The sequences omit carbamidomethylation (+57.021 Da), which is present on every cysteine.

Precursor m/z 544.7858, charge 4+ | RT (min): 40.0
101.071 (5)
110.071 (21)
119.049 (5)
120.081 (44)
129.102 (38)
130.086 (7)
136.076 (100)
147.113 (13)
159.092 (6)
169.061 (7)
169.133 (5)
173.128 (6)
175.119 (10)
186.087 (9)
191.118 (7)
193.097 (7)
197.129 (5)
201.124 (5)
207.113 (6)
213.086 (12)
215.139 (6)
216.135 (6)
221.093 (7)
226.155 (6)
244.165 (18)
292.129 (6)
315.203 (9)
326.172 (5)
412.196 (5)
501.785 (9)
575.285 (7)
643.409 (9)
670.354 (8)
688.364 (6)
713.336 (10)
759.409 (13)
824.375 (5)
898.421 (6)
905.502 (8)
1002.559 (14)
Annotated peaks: imm. Y 136.08; imm. F 120.08; y_1-18 129.10; imm. H 110.07; y_2 244.17; y_9 1002.56; y_1 147.11; int. PD 213.09; y_9(2+) 501.79; int. GQ 186.09; y_3 315.20; y_6 643.41; y_8 905.50; int. PDFSK 575.29; a_2 193.10; y_1-17 130.09; b_2 221.09; int. YQ 292.13; int. SK 216.14; int. PDFSKI 688.36; y_2-18 226.16; y_6(3+) 215.14; int. LPD 326.17; imm. Q 101.07
Candidates:
1. YGQGQVHYQLPDFSKIAPK, 90%
Modified residues: none
Molecular formula: C101H150N26O28
Monoisotopic mass: 2175.1113 Da
Bond coverage: 7 of 18
Observed mass: 2175.114 Da

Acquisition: Precursor fragmentation: HCD. No biological sample was used; the peptides were synthesised.